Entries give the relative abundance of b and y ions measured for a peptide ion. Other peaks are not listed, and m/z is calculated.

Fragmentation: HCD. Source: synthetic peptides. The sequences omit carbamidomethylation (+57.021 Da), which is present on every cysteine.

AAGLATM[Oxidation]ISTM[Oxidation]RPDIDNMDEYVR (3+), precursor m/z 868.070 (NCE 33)
143.0815[37] b2
175.1190[59] y1
200.1030[100] b3
274.1874[7] y2
313.1870[34] b4
384.2242[4] b5
437.2507[21] y3
485.2718[4] b6
566.2933[71] y4
632.3073[3] b7
681.3203[10] y5
683.8008[4] y11++
761.8514[14] y12++
812.3607[8] y6
835.3691[8] y13++
885.8929[8] y14++
926.4036[68] y7
929.4089[58] y15++
985.9509[41] y16++
1018.9579[8] b19++
1041.4305[16] y8
1059.4686[21] y17++
1109.9926[24] y18++
1145.5111[29] y19++
1154.5146[46] y9
1202.0531[4] y20++
1230.5638[7] y21++
1366.5944[48] y11

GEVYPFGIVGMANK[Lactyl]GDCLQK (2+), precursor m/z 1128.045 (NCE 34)
147.1128[12] y1
187.0713[100] b2
275.1714[15] y2
286.1397[92] b3
388.2554[9] y3
720.3345[27] y6
750.3457[10] b7
1293.5925[31] y11
1562.7665[16] y14
1867.8353[19] b17

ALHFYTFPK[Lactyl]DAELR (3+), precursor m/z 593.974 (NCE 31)
175.1190[36] y1
185.1284[1] b2
288.2030[15] y2
302.1585[2] y5++
322.1874[24] b3
402.2165[2] y6++
417.2456[10] y3
440.7213[1] b7++
450.7429[100] y7++
469.2558[24] b4
488.2827[23] y4
524.2771[3] y8++
603.3097[48] y5
632.3191[4] b5
733.3668[21] b6
798.3963[3] y12++
803.4258[26] y6
880.4352[9] b7
900.4785[58] y7
1047.5469[2] y8
1292.6310[1] b10

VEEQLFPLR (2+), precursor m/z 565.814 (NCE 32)
175.1190[82] y1
229.1183[100] b2
288.2030[47] y2
358.1609[7] b3
385.2558[44] y3
486.2195[3] b4
532.3242[34] y4
599.3035[1] b5
645.4083[19] y5
773.4669[11] y6
902.5094[24] y7
956.5088[1] b8